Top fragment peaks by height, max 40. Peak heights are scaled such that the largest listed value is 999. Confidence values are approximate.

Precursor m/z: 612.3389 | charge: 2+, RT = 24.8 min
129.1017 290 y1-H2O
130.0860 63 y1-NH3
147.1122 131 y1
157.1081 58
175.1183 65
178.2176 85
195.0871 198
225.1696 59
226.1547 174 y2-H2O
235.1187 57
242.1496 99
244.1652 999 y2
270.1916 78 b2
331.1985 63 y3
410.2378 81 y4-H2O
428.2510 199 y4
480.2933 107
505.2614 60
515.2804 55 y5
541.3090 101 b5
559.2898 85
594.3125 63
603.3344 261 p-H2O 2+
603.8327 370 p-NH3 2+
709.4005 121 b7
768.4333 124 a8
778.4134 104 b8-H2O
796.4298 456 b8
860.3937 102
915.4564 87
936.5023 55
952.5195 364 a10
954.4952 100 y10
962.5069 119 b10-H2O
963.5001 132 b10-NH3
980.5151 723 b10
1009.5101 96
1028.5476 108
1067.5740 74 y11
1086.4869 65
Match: RLPSSPASPSPK
Reliability: 0.99
Chemical formula: C53H90N16O17
Precursor mass error: -3.1 ppm
Explained intensity: 78%
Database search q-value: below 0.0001
Neutral mass: 1222.663 Da
Stretches of unproven order: P3-S5, P6-A7

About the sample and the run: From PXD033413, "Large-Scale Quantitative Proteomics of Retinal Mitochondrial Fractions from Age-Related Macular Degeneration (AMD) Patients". The sample was sourced from Homo sapiens. Conditions of this sample: material: retinal pigment epithelium, organelle-enriched fraction; clinical group: early AMD (Minnesota Grading System stage 2). Enzyme used for proteolysis: trypsin. For these measurements the instrument was Orbitrap Fusion Lumos.